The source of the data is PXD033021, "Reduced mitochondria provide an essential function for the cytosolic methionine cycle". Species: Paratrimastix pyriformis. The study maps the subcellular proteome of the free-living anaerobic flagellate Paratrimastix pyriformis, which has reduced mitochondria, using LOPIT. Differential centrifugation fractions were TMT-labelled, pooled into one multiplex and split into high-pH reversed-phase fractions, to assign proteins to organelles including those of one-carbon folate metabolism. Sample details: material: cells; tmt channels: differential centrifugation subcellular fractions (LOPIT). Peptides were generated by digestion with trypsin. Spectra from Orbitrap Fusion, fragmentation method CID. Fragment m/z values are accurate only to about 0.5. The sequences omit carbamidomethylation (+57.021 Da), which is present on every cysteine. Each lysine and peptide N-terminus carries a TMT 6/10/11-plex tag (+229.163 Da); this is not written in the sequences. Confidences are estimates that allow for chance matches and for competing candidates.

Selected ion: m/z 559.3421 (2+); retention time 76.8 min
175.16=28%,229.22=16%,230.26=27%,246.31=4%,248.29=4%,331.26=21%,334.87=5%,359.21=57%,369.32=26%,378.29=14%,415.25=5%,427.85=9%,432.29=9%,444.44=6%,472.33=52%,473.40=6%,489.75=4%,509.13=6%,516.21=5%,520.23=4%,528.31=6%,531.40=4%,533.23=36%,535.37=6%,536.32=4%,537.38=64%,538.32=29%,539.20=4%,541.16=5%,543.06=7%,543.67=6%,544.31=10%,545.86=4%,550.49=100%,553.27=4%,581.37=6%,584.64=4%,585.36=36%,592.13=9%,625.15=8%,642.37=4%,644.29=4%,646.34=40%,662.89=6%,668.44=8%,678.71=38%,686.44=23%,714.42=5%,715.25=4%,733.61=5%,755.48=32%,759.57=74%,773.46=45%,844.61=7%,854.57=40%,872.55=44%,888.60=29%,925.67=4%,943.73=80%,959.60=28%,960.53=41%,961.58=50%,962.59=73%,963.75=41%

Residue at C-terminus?
Arginine (R).

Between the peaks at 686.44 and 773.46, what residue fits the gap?
Here the gap is 87.02, a match for serine (S) with its residue mass of 87.03.

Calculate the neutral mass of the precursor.
Taking the proton mass 1.00728 off the m/z and then multiplying by 2 gives 1116.670 Da.

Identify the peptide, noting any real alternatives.
ELITSVAR 99%

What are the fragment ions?
y1 175.16, y2 246.31, y4 432.29, y5 533.23, y6 646.34, y7 759.57, b1 359.21, b2 472.33, b3 585.36, b4 686.44, b5 773.46, b6 872.55, y2-NH3 229.22, y4-NH3 415.25, y5-NH3 516.21, b4-H2O 668.44, b5-H2O 755.48, b6-H2O 854.57, b7-H2O 925.67, a1 331.26, a2 444.44, a6 844.61, prec-H2O 2+ 550.49, b2 isotope 473.40

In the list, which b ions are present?
b1, b2, b3, b4, b5 and b6.

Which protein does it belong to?
Fe-hydrogenase (PAPYR_8158, A0ABQ8UGQ1), residues 15 to 22; number of other genes with the same peptide: 1.

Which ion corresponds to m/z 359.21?
mz=359.21; ion=b1; description=the first residue (E), charge 1+

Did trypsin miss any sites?
None.